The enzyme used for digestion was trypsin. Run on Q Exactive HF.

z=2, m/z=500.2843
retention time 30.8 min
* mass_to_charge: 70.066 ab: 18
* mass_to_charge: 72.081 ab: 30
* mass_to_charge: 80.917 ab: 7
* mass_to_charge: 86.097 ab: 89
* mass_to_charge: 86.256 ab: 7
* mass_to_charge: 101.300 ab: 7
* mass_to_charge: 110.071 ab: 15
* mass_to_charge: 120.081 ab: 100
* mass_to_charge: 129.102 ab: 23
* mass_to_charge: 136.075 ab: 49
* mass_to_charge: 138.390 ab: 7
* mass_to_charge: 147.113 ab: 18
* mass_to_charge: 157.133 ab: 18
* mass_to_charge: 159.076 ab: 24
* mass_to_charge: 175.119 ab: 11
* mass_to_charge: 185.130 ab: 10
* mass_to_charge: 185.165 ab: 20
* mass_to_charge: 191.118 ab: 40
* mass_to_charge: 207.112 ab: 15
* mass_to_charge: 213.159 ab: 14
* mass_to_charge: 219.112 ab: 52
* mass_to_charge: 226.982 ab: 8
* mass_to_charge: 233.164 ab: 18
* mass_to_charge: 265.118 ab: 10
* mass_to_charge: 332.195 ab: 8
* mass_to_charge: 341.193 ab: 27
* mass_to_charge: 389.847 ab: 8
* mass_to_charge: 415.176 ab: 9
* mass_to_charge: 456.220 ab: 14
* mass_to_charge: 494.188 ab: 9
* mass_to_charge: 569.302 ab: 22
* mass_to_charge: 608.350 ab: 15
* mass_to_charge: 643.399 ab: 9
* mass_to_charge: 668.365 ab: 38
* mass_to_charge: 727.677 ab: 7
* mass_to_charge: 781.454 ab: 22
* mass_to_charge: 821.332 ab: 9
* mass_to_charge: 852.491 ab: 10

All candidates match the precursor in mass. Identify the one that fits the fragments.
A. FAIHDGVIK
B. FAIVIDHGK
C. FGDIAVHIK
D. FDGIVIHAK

Candidate B. How many b and y ions match? 6 for A, 9 for B, 2 for C and 2 for D.

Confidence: 99%
Ion assignments: F immonium (120.081), L/I immonium (86.097), b2 (219.112), a2 (191.118), y6 (668.365), V immonium (72.081), y3 (341.193), y1-18 (129.102), y7 (781.454), y5 (569.302), internal-IV-28 (185.165), internal-AI-28 (157.133), y1 (147.113), H immonium (110.071), internal-IV (213.159), y4 (456.220), y8 (852.491), internal-AI (185.130), b3 (332.195)